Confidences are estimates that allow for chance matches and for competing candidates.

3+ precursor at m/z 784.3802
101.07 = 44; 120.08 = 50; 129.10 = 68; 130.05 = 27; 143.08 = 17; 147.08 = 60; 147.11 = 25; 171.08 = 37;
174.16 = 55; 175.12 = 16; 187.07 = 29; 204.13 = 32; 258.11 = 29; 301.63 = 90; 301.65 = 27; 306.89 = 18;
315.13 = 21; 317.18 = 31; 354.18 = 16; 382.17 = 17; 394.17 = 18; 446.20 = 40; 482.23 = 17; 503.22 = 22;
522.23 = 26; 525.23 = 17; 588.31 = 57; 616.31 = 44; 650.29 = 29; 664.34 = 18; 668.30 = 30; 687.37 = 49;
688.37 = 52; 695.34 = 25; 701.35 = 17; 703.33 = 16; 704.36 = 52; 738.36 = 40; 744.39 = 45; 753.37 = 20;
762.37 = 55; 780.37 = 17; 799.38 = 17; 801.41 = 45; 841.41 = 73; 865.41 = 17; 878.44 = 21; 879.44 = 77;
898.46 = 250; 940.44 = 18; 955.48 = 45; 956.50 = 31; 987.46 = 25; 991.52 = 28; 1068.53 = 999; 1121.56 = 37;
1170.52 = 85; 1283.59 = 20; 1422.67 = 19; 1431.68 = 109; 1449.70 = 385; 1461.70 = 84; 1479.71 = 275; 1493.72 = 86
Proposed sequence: GEQGPAGAP(+15.99)GFQGLP(+15.99)GPGGP(+15.99)AGELGK
Certainty: uncertain
Next best: n/a
Labelled peaks: 101.07 [immonium Q]; 120.08 [immonium F]; 129.10 [y1-H2O]; 143.08 [internal-P(+15.99)G-CO]; 147.11 [y1]; 171.08 [internal-P(+15.99)G]; 187.07 [b2]; 204.13 [y2]; 258.11 [internal-EQ]; 315.13 [b3]; 354.18 [internal-QGPA]; 382.17 [internal-P(+15.99)GPGG]; 446.20 [internal-P(+15.99)GFQ]; 503.22 [internal-P(+15.99)GFQG]; 522.23 [b6-H2O]; 616.31 [internal-P(+15.99)GFQGL]; 650.29 [b8-H2O]; 668.30 [b8]; 687.37 [y7]; 744.39 [y8]; 801.41 [y9]; 898.46 [y10]; 955.48 [y11]; 1068.53 [y12]; 1170.52 [b13]; 1283.59 [b14]

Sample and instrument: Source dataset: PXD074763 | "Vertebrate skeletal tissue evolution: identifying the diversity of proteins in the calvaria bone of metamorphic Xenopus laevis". Species of origin: Xenopus laevis. Conditions of this sample: material: calvaria bone (frontoparietal); time: stage NF60 (metamorphic tadpole). The protease used was trypsin. MS instrument: Q Exactive HF-X. Multiply charged fragments may be listed at their singly charged m/z, since the data were charge-deconvoluted.